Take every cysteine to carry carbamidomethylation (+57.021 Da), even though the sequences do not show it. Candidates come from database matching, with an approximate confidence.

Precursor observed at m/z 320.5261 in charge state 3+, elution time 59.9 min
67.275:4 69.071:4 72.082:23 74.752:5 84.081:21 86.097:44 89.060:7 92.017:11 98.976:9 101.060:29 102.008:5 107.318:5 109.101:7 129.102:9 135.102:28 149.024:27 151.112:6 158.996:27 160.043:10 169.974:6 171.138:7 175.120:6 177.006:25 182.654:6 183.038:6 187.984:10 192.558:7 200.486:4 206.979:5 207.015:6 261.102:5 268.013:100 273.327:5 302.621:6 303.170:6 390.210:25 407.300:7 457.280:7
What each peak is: y1 = 175.120, y3 = 390.210, b5 = 457.280, immonium V = 72.082, immonium K-NH3 = 84.081, immonium L/I = 86.097
Suggested sequence: KASAVITNR (prob. 90%)
Chemical formula: C40H74N14O13
Monoisotopic mass: 958.5560 Da
Explained intensity: 24%
Cleavages seen: 3 of 8
Observed mass: 958.556 Da
Stretches of unproven order: K1-V5, T7-N8

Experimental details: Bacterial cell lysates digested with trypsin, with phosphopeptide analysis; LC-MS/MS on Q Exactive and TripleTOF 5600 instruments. For digestion, trypsin was used.